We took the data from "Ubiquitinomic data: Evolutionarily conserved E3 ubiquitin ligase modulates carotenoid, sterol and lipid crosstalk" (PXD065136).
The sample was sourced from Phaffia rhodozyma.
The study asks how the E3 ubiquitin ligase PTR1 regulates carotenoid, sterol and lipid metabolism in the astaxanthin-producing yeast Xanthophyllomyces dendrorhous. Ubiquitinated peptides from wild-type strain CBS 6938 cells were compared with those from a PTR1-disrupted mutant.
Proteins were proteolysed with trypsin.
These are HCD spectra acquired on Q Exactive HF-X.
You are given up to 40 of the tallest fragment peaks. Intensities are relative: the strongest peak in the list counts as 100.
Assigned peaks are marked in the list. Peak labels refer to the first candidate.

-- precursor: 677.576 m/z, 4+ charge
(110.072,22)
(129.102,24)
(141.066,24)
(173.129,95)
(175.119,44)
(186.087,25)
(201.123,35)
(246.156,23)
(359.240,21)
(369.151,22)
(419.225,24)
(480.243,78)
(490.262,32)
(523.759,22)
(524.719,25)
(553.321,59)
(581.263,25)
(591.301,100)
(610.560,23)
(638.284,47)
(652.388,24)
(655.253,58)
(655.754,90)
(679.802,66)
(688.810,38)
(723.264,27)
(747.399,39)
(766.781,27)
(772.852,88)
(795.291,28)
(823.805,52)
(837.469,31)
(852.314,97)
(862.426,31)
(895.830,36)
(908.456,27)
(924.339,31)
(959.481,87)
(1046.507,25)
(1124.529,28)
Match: unknown
Measured neutral mass: 2706.275 Da